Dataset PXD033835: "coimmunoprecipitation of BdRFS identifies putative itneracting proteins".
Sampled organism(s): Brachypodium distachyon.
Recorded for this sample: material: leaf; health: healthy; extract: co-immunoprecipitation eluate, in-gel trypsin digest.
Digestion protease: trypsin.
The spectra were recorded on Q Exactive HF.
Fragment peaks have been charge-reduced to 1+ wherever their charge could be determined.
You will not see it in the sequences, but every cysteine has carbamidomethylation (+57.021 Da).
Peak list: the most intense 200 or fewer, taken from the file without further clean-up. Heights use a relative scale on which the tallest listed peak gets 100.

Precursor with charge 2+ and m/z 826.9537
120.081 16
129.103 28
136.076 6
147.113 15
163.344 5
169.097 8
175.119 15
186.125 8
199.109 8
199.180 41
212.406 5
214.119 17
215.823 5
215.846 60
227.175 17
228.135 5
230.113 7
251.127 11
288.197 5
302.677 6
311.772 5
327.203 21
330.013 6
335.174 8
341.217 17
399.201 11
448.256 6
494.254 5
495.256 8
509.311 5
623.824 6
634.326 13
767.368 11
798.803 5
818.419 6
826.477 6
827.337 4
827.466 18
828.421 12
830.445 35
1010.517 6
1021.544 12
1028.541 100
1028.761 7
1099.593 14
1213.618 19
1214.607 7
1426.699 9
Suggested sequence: IIGGVNAPTPVGELGMK - almost certain, 99%
Precursor error: -2.3 ppm
Backbone bonds with an ion: 10 of 16
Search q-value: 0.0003
Protein match: Riboflavin biosynthesis protein PYRR, chloroplastic (LOC100843272, A0A0Q3IFR2)
Protein positions: 378-394
Measured neutral mass: 1651.893 Da
Matched peaks:
* 147.113 = y1
* 335.174 = y3
* 448.256 = y4
* 634.326 = y6
* 830.445 = y8
* 1028.541 = y10
* 1099.593 = y11
* 1213.618 = y12
* 227.175 = b2
* 341.217 = b4
* 129.103 = y1-18
* 1010.517 = y10-18
* 199.180 = a2
* 169.097 = int(AP)
* 186.125 = int(VN-28)
* 199.109 = int(PT)
* 214.119 = int(VN)
* 228.135 = int(IGG)
* 327.203 = int(IGGV)